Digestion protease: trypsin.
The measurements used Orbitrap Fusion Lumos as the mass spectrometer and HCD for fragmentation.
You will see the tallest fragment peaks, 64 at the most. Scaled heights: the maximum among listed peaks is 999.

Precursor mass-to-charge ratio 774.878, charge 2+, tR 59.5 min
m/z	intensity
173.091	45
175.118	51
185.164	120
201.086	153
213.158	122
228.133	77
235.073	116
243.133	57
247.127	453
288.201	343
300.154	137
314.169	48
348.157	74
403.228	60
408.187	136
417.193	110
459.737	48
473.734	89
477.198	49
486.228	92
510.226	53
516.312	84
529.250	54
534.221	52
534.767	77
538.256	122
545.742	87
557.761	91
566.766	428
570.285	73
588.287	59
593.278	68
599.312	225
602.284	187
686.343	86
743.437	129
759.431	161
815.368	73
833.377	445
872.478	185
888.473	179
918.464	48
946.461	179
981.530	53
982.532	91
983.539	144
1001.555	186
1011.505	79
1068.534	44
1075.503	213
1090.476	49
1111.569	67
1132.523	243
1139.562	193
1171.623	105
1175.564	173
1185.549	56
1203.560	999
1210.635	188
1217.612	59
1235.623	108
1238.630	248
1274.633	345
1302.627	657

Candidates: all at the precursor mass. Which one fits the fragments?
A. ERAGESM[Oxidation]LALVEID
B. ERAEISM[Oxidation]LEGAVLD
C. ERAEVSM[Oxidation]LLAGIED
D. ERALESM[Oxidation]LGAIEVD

Candidate B. b and y ions with a match: 2 for A, 15 for B, 1 for C and 6 for D.

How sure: 99%
Annotation: 1203.56 b11; 1302.63 b12; 247.13 y2; 833.38 b7; 566.77 b10++; 1274.63 a12; 1238.63 b12-CH4SO; 1132.52 b10; 599.31 b5; 1075.50 b9; 1139.56 b11-CH4SO; 602.28 b11++; 946.46 b8; 1175.56 a11; 201.09 internal AE; 300.15 internal LEG; 408.19 b7-H2O++; 213.16 internal VL; 538.26 b9++; 185.16 internal VL-CO; 235.07 internal SM[Oxidation]; 417.19 b7++; 486.23 b4; 557.76 b10-H2O++; 473.73 b8++; 686.34 b6; 1011.51 b9-CH4SO; 228.13 internal GAV; 348.16 internal ISM[Oxidation]; 815.37 b7-H2O; 593.28 b11-H2O++; 243.13 internal EI; 1185.55 b11-H2O; 529.25 b9-H2O++; 477.20 internal EISM[Oxidation]; 314.17 internal AEI; 918.46 a8; 173.09 internal AE-CO